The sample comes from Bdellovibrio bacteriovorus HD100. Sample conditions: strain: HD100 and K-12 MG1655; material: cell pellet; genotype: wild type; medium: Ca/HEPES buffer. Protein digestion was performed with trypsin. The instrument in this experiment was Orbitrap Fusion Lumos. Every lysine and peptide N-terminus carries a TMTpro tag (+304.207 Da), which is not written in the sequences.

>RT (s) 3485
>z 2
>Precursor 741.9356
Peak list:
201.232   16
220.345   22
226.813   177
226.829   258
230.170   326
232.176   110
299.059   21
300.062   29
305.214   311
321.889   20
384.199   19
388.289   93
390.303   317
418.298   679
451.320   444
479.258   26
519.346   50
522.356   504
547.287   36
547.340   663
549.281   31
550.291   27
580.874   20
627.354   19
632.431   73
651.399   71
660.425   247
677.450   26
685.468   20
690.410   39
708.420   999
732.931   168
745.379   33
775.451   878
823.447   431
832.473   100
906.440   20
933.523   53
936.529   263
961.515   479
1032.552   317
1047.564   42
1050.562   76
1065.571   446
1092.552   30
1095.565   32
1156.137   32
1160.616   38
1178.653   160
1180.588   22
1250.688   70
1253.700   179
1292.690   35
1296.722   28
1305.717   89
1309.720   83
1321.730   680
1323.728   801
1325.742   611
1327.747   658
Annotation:
708.420,y4
775.451,b4
418.298,b1
547.340,b2
522.356,y2
961.515,b6
1065.571,y7
451.320,y1
823.447,y5
390.303,a1
1032.552,b7
305.214,tag ion
936.529,y6
660.425,b3
732.931,p-H2O(2+)
832.473,b5
632.431,a3
651.399,y3
933.523,a6
519.346,a2
1047.564,y7-H2O
690.410,y4-H2O
First choice: IEIDGEAK 0.99
Matched intensity: 60%
Bond coverage: 7 of 7
Species: Bdellovibrio bacteriovorus